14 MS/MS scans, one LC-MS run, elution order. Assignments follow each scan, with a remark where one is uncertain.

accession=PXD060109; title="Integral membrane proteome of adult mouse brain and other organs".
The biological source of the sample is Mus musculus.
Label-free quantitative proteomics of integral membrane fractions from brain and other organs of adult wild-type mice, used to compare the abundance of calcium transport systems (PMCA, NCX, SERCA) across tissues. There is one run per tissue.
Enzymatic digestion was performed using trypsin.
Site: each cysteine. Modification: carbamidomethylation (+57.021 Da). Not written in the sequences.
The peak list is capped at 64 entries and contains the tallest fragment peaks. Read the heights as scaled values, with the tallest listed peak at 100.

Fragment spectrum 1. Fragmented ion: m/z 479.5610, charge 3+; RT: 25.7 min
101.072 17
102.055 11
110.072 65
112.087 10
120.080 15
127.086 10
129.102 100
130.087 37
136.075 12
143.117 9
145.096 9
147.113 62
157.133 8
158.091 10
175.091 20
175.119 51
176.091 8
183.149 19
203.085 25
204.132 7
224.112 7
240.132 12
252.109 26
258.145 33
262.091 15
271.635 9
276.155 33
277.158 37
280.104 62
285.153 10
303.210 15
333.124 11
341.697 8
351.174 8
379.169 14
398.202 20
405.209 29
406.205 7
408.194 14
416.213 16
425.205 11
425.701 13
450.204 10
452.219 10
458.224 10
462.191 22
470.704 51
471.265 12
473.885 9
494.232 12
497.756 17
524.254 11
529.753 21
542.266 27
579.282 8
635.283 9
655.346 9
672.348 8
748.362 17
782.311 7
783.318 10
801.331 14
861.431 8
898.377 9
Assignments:
  147.113 y1
  405.209 y5
  542.266 y6
  271.635 y6++
  655.346 y7
  494.232 y10++
  529.753 y11++
  579.282 y12++
  280.104 b2
  379.169 b3
  450.204 b4
  635.283 b6
  782.311 b7
  129.102 y1-H2O
  130.087 y1-NH3
  524.254 y6-H2O
  262.091 b2-H2O
  252.109 a2
  351.174 a3
  458.224 precursor-CH4SO+++
  473.885 precursor-NH3+++
  101.072 imm. Q
  110.072 imm. H
Top candidate: (fo)-NHVAGQM(ox)LHGGGSK (prob. 0.85)
Elemental formula: C58H93N21O20S
Precursor error: -1.0 ppm
Protein: Carnitine O-acetyltransferase (Crat, P47934)
Location: 302-315
Precursor neutral mass: 1435.661 Da

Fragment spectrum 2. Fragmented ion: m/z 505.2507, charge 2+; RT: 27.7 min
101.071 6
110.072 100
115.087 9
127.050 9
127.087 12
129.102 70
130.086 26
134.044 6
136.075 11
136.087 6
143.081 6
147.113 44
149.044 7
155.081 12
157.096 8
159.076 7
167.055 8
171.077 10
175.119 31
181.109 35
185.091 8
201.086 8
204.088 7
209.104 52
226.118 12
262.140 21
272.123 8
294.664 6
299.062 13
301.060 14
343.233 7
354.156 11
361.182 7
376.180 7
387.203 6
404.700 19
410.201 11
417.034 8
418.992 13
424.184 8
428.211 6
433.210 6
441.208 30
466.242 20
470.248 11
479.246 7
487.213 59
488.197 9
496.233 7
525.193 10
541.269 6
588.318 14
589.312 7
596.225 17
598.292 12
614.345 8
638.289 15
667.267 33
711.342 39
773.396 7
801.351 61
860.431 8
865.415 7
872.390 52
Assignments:
  147.113 y1
  343.233 y3
  614.345 y6
  525.193 b4
  596.225 b5
  667.267 b6
  129.102 y1-H2O
  130.086 y1-NH3
  272.123 int(EAA)
  110.072 imm. H
Top candidate: ET(fo)HEAAPVK (prob. 0.55); (fo)-ETHEAAPVK (prob. 0.10)
The fragments leave the site open.
Precursor neutral mass: 1008.487 Da

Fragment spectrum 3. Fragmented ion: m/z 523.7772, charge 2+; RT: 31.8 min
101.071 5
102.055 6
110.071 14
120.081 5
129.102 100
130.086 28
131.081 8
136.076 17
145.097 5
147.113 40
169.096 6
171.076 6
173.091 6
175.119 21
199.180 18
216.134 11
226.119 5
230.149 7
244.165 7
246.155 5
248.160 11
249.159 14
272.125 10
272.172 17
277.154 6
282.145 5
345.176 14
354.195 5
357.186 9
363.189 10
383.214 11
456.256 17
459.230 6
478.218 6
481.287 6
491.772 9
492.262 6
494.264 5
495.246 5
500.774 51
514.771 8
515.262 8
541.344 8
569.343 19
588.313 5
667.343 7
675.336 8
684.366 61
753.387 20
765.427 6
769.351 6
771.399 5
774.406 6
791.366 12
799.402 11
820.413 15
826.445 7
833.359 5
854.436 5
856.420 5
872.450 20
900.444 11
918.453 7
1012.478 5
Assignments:
  147.113 y1
  248.160 y2
  363.189 y3
  478.218 y4
  357.186 b3
  456.256 b4
  569.343 b5
  684.366 b6
  799.402 b7
  900.444 b8
  129.102 y1-H2O
  130.086 y1-NH3
  230.149 y2-H2O
  345.176 y3-H2O
  872.450 y8-H2O
  667.343 b6-NH3
  541.344 a5
  771.399 a7
  514.771 precursor-H2O++
  515.262 precursor-NH3++
  102.055 imm. E
Top candidate: RAEVLDS(fo)TK (prob. 0.65); RAEVLDST(fo)K (prob. 0.25)
The fragments leave the site open.
Protein: Cytochrome b-c1 complex subunit Rieske, mitochondrial (Uqcrfs1, Q9CR68)
Location: 93-101
Precursor neutral mass: 1045.540 Da

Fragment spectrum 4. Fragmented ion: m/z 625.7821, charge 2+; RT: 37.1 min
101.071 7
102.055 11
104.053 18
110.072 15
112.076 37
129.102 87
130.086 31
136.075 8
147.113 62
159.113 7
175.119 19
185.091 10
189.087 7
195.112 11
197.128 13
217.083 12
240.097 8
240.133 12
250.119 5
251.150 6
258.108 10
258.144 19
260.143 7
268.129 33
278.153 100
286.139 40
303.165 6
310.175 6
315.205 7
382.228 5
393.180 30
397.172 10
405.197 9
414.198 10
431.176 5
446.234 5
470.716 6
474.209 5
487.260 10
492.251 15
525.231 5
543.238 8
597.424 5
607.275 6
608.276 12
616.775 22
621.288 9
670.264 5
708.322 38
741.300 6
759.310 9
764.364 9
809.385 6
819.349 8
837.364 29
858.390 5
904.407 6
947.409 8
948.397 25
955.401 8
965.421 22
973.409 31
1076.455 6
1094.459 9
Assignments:
  147.113 y1
  278.153 y2
  393.180 y3
  492.251 y4
  621.288 y5
  708.322 y6
  837.364 y7
  965.421 y8
  1094.459 y9
  286.139 b2
  414.198 b3
  543.238 b4
  759.310 b6
  858.390 b7
  973.409 b8
  130.086 y1-NH3
  260.143 y2-H2O
  819.349 y7-H2O
  947.409 y8-H2O
  948.397 y8-NH3
  474.209 y8-H2O++
  1076.455 y9-H2O
  268.129 b2-H2O
  397.172 b3-NH3
  525.231 b4-H2O
  741.300 b6-H2O
  955.401 b8-H2O
  129.102 a1
  258.144 a2
  616.775 precursor-H2O++
  189.087 int(ES-CO)
  217.083 int(ES)
  240.097 int(EQ-H2O)
  258.108 int(EQ)
  431.176 int(SEVD)
  101.071 imm. Q
  102.055 imm. E
  104.053 imm. M
Top candidate: (fo)-KEQESEVDMK (prob. 0.90)
Elemental formula: C50H83N13O22S
Precursor error: +0.0 ppm
Protein: NADH dehydrogenase [ubiquinone] iron-sulfur protein 8, mitochondrial (Ndufs8, Q8K3J1)
Location: 42-51
Precursor neutral mass: 1249.550 Da

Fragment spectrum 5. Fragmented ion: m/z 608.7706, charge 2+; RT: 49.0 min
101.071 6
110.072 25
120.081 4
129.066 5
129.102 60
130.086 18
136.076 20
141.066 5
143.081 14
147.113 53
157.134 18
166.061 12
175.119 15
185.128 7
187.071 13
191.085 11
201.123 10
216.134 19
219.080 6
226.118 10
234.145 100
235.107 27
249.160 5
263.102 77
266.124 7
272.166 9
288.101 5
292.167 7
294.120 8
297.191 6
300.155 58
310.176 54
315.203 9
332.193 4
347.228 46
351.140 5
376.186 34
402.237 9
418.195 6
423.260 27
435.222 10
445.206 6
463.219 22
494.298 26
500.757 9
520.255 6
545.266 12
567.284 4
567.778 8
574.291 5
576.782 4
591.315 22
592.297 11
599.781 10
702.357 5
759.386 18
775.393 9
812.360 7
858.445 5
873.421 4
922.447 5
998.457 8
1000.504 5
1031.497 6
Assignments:
  234.145 y2
  402.237 y4
  812.360 y7
  998.457 y9
  219.080 b2
  216.134 y2-H2O
  288.101 b3-H2O
  191.085 a2
  136.076 imm. Y
Top candidate: SMSVYCSPAKS (prob. 0.50)
Precursor neutral mass: 1215.527 Da

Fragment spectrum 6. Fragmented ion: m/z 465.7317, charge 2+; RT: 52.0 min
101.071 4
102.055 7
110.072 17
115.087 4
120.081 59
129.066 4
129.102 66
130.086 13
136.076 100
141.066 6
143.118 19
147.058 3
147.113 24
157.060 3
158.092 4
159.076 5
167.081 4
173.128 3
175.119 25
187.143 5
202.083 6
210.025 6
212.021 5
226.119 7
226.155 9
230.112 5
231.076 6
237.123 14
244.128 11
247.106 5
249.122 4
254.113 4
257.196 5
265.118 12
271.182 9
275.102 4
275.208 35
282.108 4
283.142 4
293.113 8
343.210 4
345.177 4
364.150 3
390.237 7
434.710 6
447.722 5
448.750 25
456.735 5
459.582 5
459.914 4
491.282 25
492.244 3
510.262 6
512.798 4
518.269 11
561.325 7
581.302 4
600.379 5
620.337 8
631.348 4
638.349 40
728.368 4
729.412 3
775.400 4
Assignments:
  147.113 y1
  275.208 y2
  390.237 y3
  491.282 y4
  638.349 y5
  293.113 b2
  129.102 y1-H2O
  130.086 y1-NH3
  257.196 y2-H2O
  620.337 y5-H2O
  275.102 b2-H2O
  102.055 a1
  265.118 a2
  244.128 int(DK)
  249.122 int(FT)
  345.177 int(TDK)
  364.150 int(FTD)
  492.244 int(FTDK)
  120.081 imm. F
  136.076 imm. Y
Top candidate: (fo)-TYFTDKK (prob. 0.85)
Elemental formula: C43H63N9O14
Precursor error: -0.6 ppm
Protein: Calnexin (Canx, P35564)
Location: 229-235
Precursor neutral mass: 929.449 Da

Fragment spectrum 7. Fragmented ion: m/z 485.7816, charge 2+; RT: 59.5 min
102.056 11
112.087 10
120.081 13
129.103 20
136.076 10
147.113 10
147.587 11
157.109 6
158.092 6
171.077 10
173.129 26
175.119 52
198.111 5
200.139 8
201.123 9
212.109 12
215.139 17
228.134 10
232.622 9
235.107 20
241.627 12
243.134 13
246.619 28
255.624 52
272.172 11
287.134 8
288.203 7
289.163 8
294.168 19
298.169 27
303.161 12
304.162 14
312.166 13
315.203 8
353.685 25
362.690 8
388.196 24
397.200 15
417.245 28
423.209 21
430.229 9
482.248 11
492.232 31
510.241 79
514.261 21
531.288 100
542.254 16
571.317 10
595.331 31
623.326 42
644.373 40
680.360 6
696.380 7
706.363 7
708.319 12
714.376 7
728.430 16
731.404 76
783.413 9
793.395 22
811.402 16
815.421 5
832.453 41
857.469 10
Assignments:
  147.113 y1
  315.203 y3
  728.430 y7
  857.469 y8
  243.134 b2
  129.103 y1-H2O
  200.139 y2-H2O
  201.123 y2-NH3
  215.139 a2
  102.056 imm. E
Top candidate: IEGDLKPAK (prob. 0.50)
Precursor neutral mass: 969.549 Da

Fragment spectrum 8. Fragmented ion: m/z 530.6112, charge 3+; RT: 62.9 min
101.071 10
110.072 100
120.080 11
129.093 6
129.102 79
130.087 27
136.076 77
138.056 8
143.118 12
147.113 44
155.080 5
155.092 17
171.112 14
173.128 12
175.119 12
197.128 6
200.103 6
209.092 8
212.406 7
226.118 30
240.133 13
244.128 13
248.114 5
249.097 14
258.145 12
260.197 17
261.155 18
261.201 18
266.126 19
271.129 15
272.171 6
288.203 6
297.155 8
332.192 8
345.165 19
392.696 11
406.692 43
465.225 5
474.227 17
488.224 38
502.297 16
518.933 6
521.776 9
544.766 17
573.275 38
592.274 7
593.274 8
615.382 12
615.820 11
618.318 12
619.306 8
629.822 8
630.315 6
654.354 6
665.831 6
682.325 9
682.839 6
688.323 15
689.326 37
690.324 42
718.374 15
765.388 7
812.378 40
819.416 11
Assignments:
  147.113 y1
  261.155 y2
  332.192 y3
  502.297 y5
  615.382 y6
  266.126 b2
  812.378 b7
  406.692 b7++
  488.224 b8++
  544.766 b9++
  573.275 b10++
  629.822 b11++
  129.102 y1-H2O
  130.087 y1-NH3
  244.128 y2-NH3
  718.374 y13-NH3++
  248.114 b2-H2O
  249.097 b2-NH3
  143.118 int(LG-CO)
  171.112 int(LG)
  200.103 int(QA)
  101.071 imm. Q
  110.072 imm. H
  136.076 imm. Y
Top candidate: HQAQID(-h2o)HYLGLANK (prob. 0.85)
Elemental formula: C71H108N22O20
Precursor error: +0.5 ppm
Protein: Reticulon-4 (Rtn4, Q99P72)
Location: 1128-1141
Precursor neutral mass: 1588.812 Da

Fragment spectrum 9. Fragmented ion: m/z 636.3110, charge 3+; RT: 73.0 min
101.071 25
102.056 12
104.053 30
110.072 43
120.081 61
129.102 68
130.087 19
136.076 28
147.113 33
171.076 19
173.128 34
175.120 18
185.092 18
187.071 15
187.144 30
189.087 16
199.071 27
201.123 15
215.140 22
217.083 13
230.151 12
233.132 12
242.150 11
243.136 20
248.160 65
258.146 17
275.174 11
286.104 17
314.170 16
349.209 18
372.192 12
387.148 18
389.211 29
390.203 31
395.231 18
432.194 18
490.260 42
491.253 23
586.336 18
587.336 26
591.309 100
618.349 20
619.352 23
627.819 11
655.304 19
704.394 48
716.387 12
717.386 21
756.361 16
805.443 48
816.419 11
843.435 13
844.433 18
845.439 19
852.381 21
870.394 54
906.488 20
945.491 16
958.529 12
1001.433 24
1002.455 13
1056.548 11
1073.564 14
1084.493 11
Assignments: nothing assigned
Top candidate: unidentified
Precursor neutral mass: 1905.911 Da

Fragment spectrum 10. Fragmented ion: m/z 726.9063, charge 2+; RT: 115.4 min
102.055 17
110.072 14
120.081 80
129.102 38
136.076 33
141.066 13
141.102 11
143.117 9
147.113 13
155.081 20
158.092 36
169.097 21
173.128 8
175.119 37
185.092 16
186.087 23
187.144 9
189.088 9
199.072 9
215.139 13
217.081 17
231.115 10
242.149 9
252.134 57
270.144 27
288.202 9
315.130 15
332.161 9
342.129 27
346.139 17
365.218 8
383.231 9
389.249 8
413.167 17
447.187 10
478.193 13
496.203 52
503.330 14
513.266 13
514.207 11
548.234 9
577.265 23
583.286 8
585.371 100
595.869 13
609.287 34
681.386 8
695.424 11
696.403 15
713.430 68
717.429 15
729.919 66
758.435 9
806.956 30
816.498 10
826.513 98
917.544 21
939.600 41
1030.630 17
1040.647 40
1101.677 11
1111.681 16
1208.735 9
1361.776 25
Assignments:
  175.119 y1
  288.202 y2
  389.249 y3
  585.371 y5
  713.430 y6
  826.513 y7
  939.600 y8
  1040.647 y9
  1111.681 y10
  1208.735 y11
  342.129 b3
  413.167 b4
  514.207 b5
  158.092 y1-NH3
  695.424 y6-H2O
  696.403 y6-NH3
  595.869 y11-H2O++
  496.203 b5-H2O
  609.287 b6-H2O
  217.081 a2
  141.102 int(PA-CO)
  169.097 int(PA)
  187.144 int(TL-CO)
  215.139 int(TL)
  242.149 int(LQ)
  252.134 int(PAT-H2O)
  270.144 int(PAT)
  383.231 int(PATL)
  102.055 imm. E
Top candidate: (fo)-SEPATLLQPVTIR (prob. 0.85)
Elemental formula: C64H109N17O21
Precursor error: -0.2 ppm
Protein: Myosin-binding protein C, fast-type (Mybpc2, Q5XKE0)
Location: 815-827
Precursor neutral mass: 1451.798 Da

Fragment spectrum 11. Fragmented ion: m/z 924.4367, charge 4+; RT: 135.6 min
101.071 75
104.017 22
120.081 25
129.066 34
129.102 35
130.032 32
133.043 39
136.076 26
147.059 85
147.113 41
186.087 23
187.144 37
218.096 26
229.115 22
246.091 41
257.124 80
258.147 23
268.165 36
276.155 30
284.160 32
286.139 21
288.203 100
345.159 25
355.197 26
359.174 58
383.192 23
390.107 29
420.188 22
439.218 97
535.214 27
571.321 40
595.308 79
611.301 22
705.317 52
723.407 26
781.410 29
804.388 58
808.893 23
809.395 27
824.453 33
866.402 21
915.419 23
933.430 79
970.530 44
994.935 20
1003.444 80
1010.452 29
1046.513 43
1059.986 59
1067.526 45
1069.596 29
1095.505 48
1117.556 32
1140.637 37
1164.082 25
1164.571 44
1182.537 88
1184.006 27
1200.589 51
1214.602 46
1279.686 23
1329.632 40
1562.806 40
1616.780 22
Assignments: nothing assigned
Top candidate: no peptide assigned
Precursor neutral mass: 3693.718 Da

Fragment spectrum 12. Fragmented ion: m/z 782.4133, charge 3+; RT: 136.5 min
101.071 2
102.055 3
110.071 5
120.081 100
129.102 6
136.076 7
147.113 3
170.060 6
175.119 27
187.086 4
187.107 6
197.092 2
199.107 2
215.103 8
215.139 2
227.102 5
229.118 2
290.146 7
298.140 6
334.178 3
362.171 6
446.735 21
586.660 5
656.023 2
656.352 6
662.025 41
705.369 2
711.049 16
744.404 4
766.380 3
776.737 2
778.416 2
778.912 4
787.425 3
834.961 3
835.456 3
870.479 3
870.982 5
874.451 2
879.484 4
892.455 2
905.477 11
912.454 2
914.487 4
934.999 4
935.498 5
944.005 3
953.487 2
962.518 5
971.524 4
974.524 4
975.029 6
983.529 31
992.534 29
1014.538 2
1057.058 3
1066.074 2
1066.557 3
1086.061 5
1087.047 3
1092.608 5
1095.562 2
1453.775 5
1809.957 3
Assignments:
  175.119 y1
  290.146 y2
  892.455 y7
  446.735 y7++
  787.425 y13++
  879.484 y15++
  944.005 y16++
  992.534 y17++
  662.025 y17+++
  1066.074 y18++
  711.049 y18+++
  215.103 b2
  362.171 b3
  1453.775 b13
  1086.061 b19++
  874.451 y7-H2O
  778.416 y13-H2O++
  778.912 y13-NH3++
  834.961 y14-H2O++
  835.456 y14-NH3++
  870.479 y15-H2O++
  934.999 y16-H2O++
  935.498 y16-NH3++
  983.529 y17-H2O++
  1057.058 y18-H2O++
  197.092 b2-H2O
  187.107 a2
  334.178 a3
  776.737 precursor-NH3+++
  199.107 int(PE-CO)
  227.102 int(PE)
  229.118 int(DI)
  298.140 int(PEA)
  102.055 imm. E
  120.081 imm. F
  870.982 y15-H2O++ isotope
Top candidate: (fo)-SVFPEAIIIRPSDIFGREDR (prob. 0.30); S(fo)VFPEAIIIRPSDIFGREDR (prob. 0.10)
The fragments leave the site open.
Precursor neutral mass: 2344.218 Da

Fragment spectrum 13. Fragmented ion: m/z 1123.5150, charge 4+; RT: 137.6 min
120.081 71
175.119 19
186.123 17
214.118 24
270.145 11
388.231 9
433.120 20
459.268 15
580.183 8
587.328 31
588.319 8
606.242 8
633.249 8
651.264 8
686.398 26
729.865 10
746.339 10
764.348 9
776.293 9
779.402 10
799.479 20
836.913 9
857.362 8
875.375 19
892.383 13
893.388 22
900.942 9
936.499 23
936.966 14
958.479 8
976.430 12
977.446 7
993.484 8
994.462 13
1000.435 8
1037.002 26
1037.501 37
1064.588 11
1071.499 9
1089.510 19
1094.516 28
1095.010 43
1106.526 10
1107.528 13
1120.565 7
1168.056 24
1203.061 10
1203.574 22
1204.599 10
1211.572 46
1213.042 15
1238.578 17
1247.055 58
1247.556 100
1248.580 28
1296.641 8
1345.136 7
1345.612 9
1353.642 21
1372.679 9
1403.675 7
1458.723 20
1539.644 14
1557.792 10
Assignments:
  175.119 y1
  388.231 y3
  459.268 y4
  587.328 y5
  686.398 y6
  799.479 y7
  1064.588 y9
  1458.723 y12
  729.865 y12++
  1557.792 y13
  779.402 y13++
  836.913 y14++
  900.942 y15++
  993.484 y17++
  1037.002 y18++
  1094.516 y19++
  1168.056 y20++
  1211.572 y21++
  1296.641 y23++
  1353.642 y24++
  651.264 b6
  764.348 b7
  893.388 b8
  1107.528 b10
  1539.644 b14
  1203.061 y21-NH3++
  1238.578 y22-NH3++
  1345.136 y24-NH3++
  270.145 b3-H2O
  633.249 b6-H2O
  746.339 b7-H2O
  875.375 b8-H2O
  976.430 b9-H2O
  1089.510 b10-H2O
  186.123 int(VN-CO)
  214.118 int(VN)
  433.120 int(SDDD)
  120.081 imm. F
  1037.501 y18++ isotope
  1095.010 y19++ isotope
Top candidate: TSVSEM(ox)LETLSDDDFVNVASFN(deam)SNAQDVSCFQHLVQANVR (prob. 0.90)
Elemental formula: C189H292N52O71S2
Precursor error: +0.7 ppm
Protein: Voltage-dependent calcium channel subunit alpha-2/delta-1 (Cacna2d1, O08532)
Location: 274-313
Precursor neutral mass: 4490.031 Da

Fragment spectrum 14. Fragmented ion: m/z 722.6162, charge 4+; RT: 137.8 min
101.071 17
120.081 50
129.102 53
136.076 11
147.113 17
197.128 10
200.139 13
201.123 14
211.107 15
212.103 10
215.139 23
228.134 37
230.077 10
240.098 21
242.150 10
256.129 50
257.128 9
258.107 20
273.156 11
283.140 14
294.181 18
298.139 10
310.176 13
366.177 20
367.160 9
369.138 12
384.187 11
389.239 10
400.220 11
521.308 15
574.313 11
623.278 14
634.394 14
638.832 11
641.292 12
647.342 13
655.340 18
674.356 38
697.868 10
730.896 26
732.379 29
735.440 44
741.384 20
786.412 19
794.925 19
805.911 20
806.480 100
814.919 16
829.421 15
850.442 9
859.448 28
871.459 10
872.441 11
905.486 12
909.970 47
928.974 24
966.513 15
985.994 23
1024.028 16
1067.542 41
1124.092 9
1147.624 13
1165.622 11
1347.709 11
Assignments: nothing assigned
Top candidate: no confident match
Precursor neutral mass: 2886.436 Da